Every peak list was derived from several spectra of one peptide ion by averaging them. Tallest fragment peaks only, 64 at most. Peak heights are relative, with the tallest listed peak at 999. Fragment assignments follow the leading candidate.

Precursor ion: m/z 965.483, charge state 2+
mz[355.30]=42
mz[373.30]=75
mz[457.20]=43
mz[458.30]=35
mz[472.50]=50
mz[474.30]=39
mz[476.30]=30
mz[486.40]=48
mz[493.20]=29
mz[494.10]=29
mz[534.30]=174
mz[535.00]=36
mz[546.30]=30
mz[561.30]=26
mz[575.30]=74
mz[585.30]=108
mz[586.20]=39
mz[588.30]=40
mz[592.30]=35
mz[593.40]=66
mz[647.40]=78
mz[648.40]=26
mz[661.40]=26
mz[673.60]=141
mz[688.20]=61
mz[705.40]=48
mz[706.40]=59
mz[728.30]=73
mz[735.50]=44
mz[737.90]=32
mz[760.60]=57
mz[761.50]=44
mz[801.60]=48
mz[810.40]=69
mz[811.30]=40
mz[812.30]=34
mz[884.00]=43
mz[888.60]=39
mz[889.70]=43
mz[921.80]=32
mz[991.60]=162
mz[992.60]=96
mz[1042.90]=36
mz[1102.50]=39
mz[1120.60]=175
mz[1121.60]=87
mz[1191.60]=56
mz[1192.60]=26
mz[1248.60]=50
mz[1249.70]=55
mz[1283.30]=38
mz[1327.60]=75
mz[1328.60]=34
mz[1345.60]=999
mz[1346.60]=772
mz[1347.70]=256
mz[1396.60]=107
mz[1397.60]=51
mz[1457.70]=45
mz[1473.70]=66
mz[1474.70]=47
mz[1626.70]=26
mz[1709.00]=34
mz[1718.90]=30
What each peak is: b4 = 457.20 | y6 = 534.30 | b5 = 585.30 | b5 isotope = 586.20 | y7 = 647.40 | y7 isotope = 648.40 | y14++ = 673.60 | y8 = 760.60 | b8 = 810.40 | b8 isotope = 811.30 | y9 = 888.60 | y10 = 991.60 | y10 isotope = 992.60 | y11-H2O = 1102.50 | y11 = 1120.60 | y11 isotope = 1121.60 | y12 = 1191.60 | y12 isotope = 1192.60 | y13 = 1248.60 | y14-H2O = 1327.60 | y14 = 1345.60 | y14 isotope = 1346.60 | b13 = 1396.60 | b13 isotope = 1397.60 | y15 = 1473.70 | y15 isotope = 1474.70
Best candidate: IVDEQPGAECQLIGTATGK [confident]
Monoisotopic mass: 1928.9513 Da; Share of listed intensity explained: 66%; Bond coverage: 10 of 18

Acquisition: The biological source of the sample is Escherichia coli. Which fragmentation method? CID. Fragment masses are of low resolution, good to about 0.5 m/z.